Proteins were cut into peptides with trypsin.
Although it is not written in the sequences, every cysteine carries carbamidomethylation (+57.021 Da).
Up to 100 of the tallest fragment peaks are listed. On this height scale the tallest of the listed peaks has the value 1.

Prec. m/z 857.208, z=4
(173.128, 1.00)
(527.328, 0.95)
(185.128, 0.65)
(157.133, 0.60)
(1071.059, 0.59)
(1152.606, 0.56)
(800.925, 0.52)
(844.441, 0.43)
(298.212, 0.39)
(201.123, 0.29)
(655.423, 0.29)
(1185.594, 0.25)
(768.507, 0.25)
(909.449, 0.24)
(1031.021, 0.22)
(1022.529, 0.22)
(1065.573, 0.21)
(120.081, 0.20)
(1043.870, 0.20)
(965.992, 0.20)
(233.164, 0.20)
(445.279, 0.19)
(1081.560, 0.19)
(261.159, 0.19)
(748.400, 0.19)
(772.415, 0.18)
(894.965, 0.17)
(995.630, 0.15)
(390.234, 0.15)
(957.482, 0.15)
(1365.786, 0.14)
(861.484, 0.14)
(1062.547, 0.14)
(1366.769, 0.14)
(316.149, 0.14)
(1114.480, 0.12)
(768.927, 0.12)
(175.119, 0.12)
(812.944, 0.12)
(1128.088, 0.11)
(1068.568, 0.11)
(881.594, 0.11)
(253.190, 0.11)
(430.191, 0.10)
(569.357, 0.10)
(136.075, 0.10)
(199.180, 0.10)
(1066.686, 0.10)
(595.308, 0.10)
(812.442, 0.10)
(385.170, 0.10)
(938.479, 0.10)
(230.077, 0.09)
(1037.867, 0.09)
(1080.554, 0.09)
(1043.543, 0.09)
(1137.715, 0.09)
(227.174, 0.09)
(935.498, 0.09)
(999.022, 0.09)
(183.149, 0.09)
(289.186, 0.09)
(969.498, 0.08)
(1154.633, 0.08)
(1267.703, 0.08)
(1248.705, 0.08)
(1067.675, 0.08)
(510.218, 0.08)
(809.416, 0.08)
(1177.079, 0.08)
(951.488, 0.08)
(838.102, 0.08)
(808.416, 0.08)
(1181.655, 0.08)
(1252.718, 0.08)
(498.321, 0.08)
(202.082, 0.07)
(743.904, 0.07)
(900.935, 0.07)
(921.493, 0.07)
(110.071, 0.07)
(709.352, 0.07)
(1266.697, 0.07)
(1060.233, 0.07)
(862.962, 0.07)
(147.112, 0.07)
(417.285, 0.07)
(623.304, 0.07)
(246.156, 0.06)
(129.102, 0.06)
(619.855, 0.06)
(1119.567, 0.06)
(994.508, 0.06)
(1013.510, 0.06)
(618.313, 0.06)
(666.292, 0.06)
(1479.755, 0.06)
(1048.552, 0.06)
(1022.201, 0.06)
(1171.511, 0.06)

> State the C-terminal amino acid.
R (arginine).

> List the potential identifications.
{"SIIFIDEIHTLVGAGATSGGSM[Oxidation]DAANLLKPALAR": "near certain, 98%"}

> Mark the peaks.
175.12 [y(1)] | 246.16 [y(2)] | 527.33 [y(5)] | 655.42 [y(6)] | 768.51 [y(7)] | 881.59 [y(8)] | 995.63 [y(9)] | 498.32 [y(9) 2+] | 1137.72 [y(11)] | 569.36 [y(11) 2+] | 743.90 [y(14) 2+] | 772.42 [y(15) 2+] | 800.93 [y(16) 2+] | 844.44 [y(17) 2+] | 894.97 [y(18) 2+] | 994.51 [y(21) 2+] | 951.49 [y(29) 3+] | 201.12 [b(2)] | 1068.57 [b(9)] | 768.93 [y(16)-CH4SO 2+] | 812.44 [y(17)-CH4SO 2+] | 862.96 [y(18)-CH4SO 2+] | 173.13 [a(2)] | 202.08 [SGG internal] | 110.07 [imm(H)] | 120.08 [imm(F)] | 812.94 [y(17)-CH4SO 2+ isotope]

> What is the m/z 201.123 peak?
The identity of the m/z 201.123 peak is b(2): the first 2 residues (SI), charge 1+.

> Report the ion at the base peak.
m/z 173.128 is assigned as a(2), that is, the first 2 residues (SI), charge 1+, minus CO.